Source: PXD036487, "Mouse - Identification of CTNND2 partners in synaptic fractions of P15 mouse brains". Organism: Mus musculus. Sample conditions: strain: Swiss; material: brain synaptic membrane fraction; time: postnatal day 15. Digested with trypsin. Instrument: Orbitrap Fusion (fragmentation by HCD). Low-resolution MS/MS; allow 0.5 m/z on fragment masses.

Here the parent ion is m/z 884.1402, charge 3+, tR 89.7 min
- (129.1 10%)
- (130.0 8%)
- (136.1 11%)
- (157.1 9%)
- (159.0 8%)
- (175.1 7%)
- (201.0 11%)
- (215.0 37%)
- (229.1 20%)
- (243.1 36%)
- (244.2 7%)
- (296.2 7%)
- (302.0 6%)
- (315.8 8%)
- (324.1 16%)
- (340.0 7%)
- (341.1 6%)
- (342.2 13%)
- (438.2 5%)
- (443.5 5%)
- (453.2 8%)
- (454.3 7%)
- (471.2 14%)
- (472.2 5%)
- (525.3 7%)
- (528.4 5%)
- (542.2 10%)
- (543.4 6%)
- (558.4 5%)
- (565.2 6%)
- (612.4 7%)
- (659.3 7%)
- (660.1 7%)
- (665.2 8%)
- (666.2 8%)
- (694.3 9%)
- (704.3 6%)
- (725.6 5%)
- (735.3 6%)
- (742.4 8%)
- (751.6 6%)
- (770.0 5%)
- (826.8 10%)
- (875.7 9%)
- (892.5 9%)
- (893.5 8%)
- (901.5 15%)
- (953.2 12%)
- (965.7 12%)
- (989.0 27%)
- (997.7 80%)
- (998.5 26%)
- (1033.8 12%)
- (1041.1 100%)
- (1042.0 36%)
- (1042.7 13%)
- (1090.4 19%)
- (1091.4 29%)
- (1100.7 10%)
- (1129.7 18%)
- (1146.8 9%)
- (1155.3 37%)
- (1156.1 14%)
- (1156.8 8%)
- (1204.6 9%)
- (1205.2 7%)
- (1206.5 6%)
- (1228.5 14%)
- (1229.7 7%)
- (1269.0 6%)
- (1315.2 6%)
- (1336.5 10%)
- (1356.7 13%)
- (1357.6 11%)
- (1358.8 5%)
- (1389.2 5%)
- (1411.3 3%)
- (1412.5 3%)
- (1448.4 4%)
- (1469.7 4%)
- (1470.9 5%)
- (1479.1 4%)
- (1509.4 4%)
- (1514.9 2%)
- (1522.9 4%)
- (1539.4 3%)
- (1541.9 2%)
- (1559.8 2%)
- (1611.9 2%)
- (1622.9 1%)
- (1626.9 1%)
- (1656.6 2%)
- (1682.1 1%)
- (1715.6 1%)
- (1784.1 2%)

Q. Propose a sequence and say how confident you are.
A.
1) ELVEVSPLENAIQVVENKNQELR | 99%

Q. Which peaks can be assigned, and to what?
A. y1 = 175.1, y5 = 659.3, y7 = 901.5, y9 = 1129.7, y9++ = 565.2, y10 = 1228.5, y11 = 1356.7, y12 = 1469.7, y12++ = 735.3, y15 = 1784.1, y15++ = 892.5, y17++ = 997.7, y18++ = 1041.1, y19++ = 1090.4, y20++ = 1155.3, y21++ = 1204.6, b2 = 243.1, b3 = 342.2, b4 = 471.2, b16++ = 875.7, y1-H2O = 157.1, y4-NH3 = 528.4, y13-H2O = 1522.9, b3-H2O = 324.1, a2 = 215.0, a5 = 542.2, b4 iso1 = 472.2, y11 iso1 = 1357.6